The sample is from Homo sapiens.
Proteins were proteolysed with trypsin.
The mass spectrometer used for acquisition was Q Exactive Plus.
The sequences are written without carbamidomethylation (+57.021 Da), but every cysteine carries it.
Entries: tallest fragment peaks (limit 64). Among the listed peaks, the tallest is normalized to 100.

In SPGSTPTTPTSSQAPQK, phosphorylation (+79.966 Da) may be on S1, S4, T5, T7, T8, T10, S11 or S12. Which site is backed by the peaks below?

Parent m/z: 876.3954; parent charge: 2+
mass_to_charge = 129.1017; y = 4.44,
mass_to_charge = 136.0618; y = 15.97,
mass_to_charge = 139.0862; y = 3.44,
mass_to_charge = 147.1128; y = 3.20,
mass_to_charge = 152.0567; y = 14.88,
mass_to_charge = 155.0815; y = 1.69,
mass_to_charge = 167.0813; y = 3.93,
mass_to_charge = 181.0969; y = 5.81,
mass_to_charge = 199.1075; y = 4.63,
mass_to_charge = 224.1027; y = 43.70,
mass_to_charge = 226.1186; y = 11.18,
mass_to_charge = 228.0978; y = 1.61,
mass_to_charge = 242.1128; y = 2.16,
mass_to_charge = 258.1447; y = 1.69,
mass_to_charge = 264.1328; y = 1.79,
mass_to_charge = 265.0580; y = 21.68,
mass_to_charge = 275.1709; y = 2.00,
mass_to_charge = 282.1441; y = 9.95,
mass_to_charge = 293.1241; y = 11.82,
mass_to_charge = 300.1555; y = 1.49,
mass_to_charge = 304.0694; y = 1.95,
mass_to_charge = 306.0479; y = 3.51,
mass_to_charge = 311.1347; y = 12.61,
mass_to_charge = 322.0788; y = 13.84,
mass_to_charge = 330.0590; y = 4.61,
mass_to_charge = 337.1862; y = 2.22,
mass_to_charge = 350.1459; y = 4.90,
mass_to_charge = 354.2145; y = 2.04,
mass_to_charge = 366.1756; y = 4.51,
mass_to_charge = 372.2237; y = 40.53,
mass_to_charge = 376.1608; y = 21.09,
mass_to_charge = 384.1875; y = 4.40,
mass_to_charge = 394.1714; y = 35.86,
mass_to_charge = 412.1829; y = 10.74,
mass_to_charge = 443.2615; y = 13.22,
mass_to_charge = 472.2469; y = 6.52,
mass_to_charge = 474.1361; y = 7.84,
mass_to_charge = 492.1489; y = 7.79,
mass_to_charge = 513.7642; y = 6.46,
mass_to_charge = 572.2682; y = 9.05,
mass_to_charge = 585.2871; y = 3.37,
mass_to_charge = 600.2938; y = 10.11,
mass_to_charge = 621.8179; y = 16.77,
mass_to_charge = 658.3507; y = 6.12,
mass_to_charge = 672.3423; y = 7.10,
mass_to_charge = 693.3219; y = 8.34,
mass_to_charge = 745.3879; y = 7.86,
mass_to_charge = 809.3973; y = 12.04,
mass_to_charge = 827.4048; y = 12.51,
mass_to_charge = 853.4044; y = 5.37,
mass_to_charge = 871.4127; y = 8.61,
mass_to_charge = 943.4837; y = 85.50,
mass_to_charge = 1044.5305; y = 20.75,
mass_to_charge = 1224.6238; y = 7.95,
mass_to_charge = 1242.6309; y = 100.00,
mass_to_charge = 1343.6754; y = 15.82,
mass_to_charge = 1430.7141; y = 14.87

S1 is the site: S[Phospho]PGSTPTTPTSSQAPQK. b2+ at 265.0580, b3+ at 322.0788 and y14+ at 1430.7141 can be explained by S1 but not by S4. Judged by b2+ at 265.0580, y13+ at 1343.6754 and y14+ at 1430.7141, the fit is to S1 and not to T5. The modification must be on S1, not on T7, to fit b2+ at 265.0580, y12++ at 621.8179 and y12+ at 1242.6309.

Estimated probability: 99%
Ion assignments:
* 147.1128 = y1+
* 275.1709 = y2+
* 372.2237 = y3+
* 443.2615 = y4+
* 658.3507 = y6+
* 745.3879 = y7+
* 943.4837 = y9+
* 472.2469 = y9++
* 1044.5305 = y10+
* 1242.6309 = y12+
* 621.8179 = y12++
* 1343.6754 = y13+
* 672.3423 = y13++
* 1430.7141 = y14+
* 265.0580 = b2+
* 322.0788 = b3+
* 129.1017 = y1-H2O+
* 258.1447 = y2-NH3+
* 354.2145 = y3-H2O+
* 513.7642 = y10-H2O++
* 1224.6238 = y12-H2O+
* 167.0813 = b2-H3PO4+
* 224.1027 = b3-H3PO4+
* 304.0694 = b3-H2O+
* 311.1347 = b4-H3PO4+
* 412.1829 = b5-H3PO4+
* 492.1489 = b5-H2O+
* 827.4048 = precursor-H3PO4++
* 155.0815 = internal PG
* 181.0969 = internal TP-H2O
* 199.1075 = internal TP
* 226.1186 = internal PQ
* 242.1128 = internal PGS
* 282.1441 = internal TPT-H2O
* 300.1555 = internal TPT
* 384.1875 = internal SQAP
* 572.2682 = internal PTSSQA
* 585.2871 = internal PTTPTS